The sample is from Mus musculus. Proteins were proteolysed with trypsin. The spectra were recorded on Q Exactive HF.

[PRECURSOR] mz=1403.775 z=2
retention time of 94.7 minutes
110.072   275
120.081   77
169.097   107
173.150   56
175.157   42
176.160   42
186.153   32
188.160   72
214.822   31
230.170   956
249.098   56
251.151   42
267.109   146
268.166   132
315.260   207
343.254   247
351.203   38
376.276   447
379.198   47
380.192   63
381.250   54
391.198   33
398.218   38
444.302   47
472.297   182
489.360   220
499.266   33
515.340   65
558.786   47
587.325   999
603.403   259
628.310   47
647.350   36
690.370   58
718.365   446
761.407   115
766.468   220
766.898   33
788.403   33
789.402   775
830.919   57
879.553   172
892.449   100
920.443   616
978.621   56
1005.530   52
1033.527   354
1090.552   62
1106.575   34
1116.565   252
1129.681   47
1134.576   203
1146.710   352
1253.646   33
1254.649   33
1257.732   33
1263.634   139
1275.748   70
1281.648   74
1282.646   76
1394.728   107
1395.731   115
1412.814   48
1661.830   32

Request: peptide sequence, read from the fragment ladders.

Precursor m/z = 1403.775, charge = 2+, neutral mass = 2805.535 Da.

y series, read from the C-terminus, starting from water plus a proton (19.018):
y1 376.276: +357.258 = K(+229.16)
y2 489.360: +113.084 = L/I
y3 603.403: +114.043 = N
y4 766.468: +163.065 = Y
y5 879.553: +113.085 = L/I
y6 978.621: +99.068 = V
y8 1146.710: +168.089 = tentatively A + P, order unknown
y9 1275.748: +129.038 = E
y10 1412.814: +137.066 = H
Spacing between the final y ion and MH+: 1393.73 = a gap that this step does not resolve

The b series is read from the N-terminus and starts from a proton (1.007):
b1 343.254: +342.247 = L/I with the terminal +229.16
b2 472.297: +129.043 = E
b3 587.325: +115.028 = D
b4 718.365: +131.040 = M
b5 789.402: +71.037 = A
b6 920.443: +131.041 = M
b7 1033.527: +113.084 = L/I
b8 1134.576: +101.049 = T
b9 1281.648: +147.072 = F
b10 1394.728: +113.080 = L/I

The steps fix [TMT6plex]-LEDMAMLTFLHE<gap 168.089>VLYNLK[TMT6plex], where a mass stands for residues that they leave open. L stands for leucine or isoleucine, which have the same mass.

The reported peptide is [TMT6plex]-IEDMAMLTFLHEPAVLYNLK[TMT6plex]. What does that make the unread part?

168.089 = PA (calculated 168.090)
Peptide mass: 2805.521 Da (calculated).

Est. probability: 0.99
Peak identities:
376.276,y1
489.360,y2
603.403,y3
766.468,y4
879.553,y5
978.621,y6
1146.710,y8
1275.748,y9
1412.814,y10
343.254,b1
472.297,b2
587.325,b3
718.365,b4
789.402,b5
920.443,b6
1033.527,b7
1134.576,b8
1281.648,b9
1394.728,b10
830.919,b12 2+
1129.681,y8-NH3
1257.732,y9-H2O
1116.565,b8-H2O
1263.634,b9-H2O
315.260,a1
444.302,a2
690.370,a4
761.407,a5
892.449,a6
1005.530,a7
1106.575,a8
1253.646,a9
169.097,int(PA)
249.098,int(HE-H2O)
251.151,int(LH)
267.109,int(HE)
268.166,int(PAV)
380.192,int(LHE)
381.250,int(PAVL)
391.198,int(LYN)
398.218,int(FLH)
499.266,int(TFLH)
110.072,imm(H)
120.081,imm(F)
230.170,tag ion
1254.649,a9 iso1
1282.646,b9 iso1
1395.731,b10 iso1